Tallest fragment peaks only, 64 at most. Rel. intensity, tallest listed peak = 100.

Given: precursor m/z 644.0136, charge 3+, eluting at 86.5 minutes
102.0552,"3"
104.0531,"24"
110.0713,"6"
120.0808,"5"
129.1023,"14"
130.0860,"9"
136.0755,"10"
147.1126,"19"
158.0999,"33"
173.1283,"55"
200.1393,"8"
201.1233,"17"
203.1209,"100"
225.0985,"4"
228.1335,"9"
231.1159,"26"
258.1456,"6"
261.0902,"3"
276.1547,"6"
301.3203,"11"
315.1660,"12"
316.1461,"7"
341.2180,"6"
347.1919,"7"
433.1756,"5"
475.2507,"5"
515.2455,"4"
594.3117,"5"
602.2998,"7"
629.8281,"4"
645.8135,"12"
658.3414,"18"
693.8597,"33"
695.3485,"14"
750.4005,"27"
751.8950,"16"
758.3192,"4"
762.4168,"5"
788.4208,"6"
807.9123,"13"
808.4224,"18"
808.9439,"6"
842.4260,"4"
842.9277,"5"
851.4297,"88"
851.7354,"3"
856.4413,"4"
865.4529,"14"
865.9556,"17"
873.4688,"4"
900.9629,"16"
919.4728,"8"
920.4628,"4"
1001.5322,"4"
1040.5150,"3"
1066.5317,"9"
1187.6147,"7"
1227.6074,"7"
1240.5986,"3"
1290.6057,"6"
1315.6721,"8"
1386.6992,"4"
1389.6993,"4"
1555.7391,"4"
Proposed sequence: SLNLLVSHFMENERLK
Reliability: near certain
Mods: none
Formula: C85H140N24O25S
Calculated monoisotopic mass: 1929.0142 Da
Error: +2.5 ppm
Backbone bonds with an ion: 10 of 15
Identified fragments: 102.0552 imm(E), 104.0531 imm(M), 110.0713 imm(H), 120.0808 imm(F), 129.1023 y1-18, 130.0860 y1-17, 147.1126 y1, 173.1283 a2, 200.1393 y3-17^2, 201.1233 b2, 315.1660 b3, 341.2180 LNL internal, 602.2998 y9^2, 645.8135 y10^2, 695.3485 y11^2, 751.8950 y12^2, 788.4208 y6, 808.4224 y13^2, 856.4413 y14-18^2, 865.4529 y14^2, 865.9556 y14^2 iso1, 919.4728 y7, 1066.5317 y8, 1290.6057 y10, 1389.6993 y11
Likely interfering peptide: MVSDIAGAWQRLEQAEK [z=3] - 231.1159 b2, 276.1547 y2, 347.1919 y3, 433.1756 b4, 475.2507 y4, 1001.5322 y8, 1187.6147 y9, 1315.6721 y11

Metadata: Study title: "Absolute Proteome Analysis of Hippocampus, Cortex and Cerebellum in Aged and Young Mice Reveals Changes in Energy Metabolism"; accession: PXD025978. Sampled organism(s): Mus musculus. Digestion was done with trypsin. Data were collected with HCD fragmentation on Q Exactive HF.